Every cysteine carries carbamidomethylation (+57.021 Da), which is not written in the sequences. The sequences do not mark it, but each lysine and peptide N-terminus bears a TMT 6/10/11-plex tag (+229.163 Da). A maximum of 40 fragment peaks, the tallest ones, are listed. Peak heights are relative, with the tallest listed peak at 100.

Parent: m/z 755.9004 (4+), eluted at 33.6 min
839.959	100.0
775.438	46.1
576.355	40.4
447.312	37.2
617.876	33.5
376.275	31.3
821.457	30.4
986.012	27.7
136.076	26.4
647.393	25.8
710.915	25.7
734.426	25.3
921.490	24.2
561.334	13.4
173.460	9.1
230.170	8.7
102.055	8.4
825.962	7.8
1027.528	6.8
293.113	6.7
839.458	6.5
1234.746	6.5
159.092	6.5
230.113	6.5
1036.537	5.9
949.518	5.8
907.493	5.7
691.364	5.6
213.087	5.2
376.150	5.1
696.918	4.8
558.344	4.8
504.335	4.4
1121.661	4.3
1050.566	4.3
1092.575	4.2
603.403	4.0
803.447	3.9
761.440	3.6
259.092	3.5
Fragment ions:
y1	376.275
y2	447.312
y3	576.355
y4	647.393
y5	734.426
y6	821.457
y7	949.518
y8	1050.566
b5	1121.661
b5++	561.334
b6	1234.746
b6++	617.876
b7++	710.915
b8++	775.438
b9++	839.959
b10++	921.490
b11++	986.012
b12++	1036.537
y3-H2O	558.344
y6-H2O	803.447
b12-H2O++	1027.528
internal TQ	230.113
internal EE	259.092
internal YE	293.113
imm E	102.055
imm Y	136.076
imm W	159.092
cleaved tag	230.170
Match: KELYELWEEYETQSSAEAK (0.99)
Modifications: only the fixed ones; Formula: C128[13C]12H213N26[15N]3O44; Monoisotopic mass: 3019.5635 Da; Precursor mass error: +3.0 ppm; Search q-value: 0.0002; Taxon: Homo sapiens; Neutral mass: 3019.572 Da; Residues the ladder does not order: K1-E5

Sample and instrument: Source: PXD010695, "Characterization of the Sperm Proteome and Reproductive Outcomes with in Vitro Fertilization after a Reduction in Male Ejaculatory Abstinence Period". The specimen is from Homo sapiens. The sample: material: sperm from semen; clinical group: normal. Protease used: trypsin. The instrument in this experiment was Orbitrap Fusion; ions were fragmented by HCD.